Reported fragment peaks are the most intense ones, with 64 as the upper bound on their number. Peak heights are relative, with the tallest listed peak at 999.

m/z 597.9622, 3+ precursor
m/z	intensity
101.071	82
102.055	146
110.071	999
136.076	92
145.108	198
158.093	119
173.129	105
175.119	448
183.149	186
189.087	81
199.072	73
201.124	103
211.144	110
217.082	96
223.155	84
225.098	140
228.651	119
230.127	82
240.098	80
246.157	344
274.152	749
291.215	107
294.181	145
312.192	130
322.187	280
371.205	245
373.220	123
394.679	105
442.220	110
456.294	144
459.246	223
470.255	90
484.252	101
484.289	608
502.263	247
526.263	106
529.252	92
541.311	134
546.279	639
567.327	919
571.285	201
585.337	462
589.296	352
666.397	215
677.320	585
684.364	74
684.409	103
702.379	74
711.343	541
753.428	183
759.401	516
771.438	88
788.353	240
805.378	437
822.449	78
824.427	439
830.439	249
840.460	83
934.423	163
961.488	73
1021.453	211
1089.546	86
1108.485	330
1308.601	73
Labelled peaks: 175.12 y1 | 322.19 y2 | 459.25 y3 | 230.13 y3 2+ | 546.28 y4 | 677.32 y5 | 805.38 y6 | 934.42 y7 | 1021.45 y8 | 1108.49 y9 | 1308.60 y11 | 711.34 y12 2+ | 274.15 b1 | 371.21 b2 | 484.29 b3 | 585.34 b4 | 684.41 b5 | 771.44 b6 | 158.09 y1-NH3 | 442.22 y3-NH3 | 529.25 y4-NH3 | 788.35 y6-NH3 | 394.68 y6-NH3 2+ | 567.33 b4-H2O | 666.40 b5-H2O | 753.43 b6-H2O | 840.46 b7-H2O | 246.16 a1 | 456.29 a3 | 173.13 int TV-CO | 183.15 int PI-CO | 189.09 int SE-CO | 199.07 int SE-H2O | 201.12 int TV | 211.14 int PI | 217.08 int SE | 225.10 int SH | 294.18 int PIT-H2O | 312.19 int PIT | 101.07 imm. Q | 102.06 imm. E | 110.07 imm. H | 145.11 tag ion
Ranked matches:
#1 [iTRAQ4plex]-EPITVSSEQMSHFR 99%
Chemical formula: C74[13C]3H122N21[15N]O25S; Monoisotopic mass: 1790.8743 Da; Explained intensity: 77%; Cleavages seen: 13 of 13; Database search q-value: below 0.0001; Protein match: Carbonic anhydrase 2 (Ca2, P00920); Protein positions: 213-226; Precursor neutral mass: 1790.865 Da

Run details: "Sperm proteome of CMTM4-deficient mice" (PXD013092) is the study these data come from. Derived from Mus musculus. Recorded for this sample: material: sperm; itraq mix: Cmtm4 knockout and wild type. Proteins were proteolysed with trypsin. Instrument | Q Exactive.